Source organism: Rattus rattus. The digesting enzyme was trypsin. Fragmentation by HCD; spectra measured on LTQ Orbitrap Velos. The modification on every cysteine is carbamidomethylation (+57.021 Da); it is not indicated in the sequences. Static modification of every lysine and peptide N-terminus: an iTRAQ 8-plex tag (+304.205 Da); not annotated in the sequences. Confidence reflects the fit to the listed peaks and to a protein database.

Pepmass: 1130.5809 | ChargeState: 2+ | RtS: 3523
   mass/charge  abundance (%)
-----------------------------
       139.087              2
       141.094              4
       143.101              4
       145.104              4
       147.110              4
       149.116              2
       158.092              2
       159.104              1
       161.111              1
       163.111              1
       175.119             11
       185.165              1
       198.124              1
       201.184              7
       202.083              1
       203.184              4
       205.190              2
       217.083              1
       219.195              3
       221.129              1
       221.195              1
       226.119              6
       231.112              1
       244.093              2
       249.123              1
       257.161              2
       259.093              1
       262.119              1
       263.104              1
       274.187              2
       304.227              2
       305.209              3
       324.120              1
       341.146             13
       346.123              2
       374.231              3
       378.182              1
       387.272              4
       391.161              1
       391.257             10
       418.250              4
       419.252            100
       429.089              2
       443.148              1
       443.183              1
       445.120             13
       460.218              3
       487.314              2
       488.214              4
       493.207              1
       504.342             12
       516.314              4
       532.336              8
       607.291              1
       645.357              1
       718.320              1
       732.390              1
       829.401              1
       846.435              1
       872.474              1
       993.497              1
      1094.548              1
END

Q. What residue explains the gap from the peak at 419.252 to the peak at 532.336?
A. Gap 113.084: leucine or isoleucine (L/I), residue mass 113.084.

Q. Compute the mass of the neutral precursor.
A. Multiplying (m/z − 1.00728) by 2 gives a neutral mass of 2259.147 Da.

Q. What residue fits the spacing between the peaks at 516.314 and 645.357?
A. Gap of 129.043 observed, consistent with residue mass 129.043 for glutamate (E).

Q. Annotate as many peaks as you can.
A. 419.252: b1, 341.146: internal PQD, 504.342: a2, 175.119: y1, 391.257: a1, 532.336: b2, 226.119: internal PQ, 516.314: y4, 488.214: internal PQDF, 387.272: y3, 305.209: intact tag, 257.161: y2-NH3, 158.092: y1-NH3, 274.187: y2, 346.123: internal SEE, 244.093: internal QD, 221.129: internal FT-CO, 249.123: internal FT, 198.124: internal PQ-CO, 732.390: y6, 202.083: internal NS, 217.083: internal SE, 993.497: y8, 259.093: internal EE, 262.119: internal FN, 846.435: y7, 872.474: b5, 391.161: internal QDF, 263.104: internal DF, 231.112: internal FT-H2O, 829.401: y7-NH3, 1094.548: y9, 645.357: y5

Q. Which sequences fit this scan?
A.
#1 NIPQDFFTFNSEEIVR, 99%

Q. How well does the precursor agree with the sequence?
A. The computed m/z is 1130.5812; the error is therefore -0.3 ppm.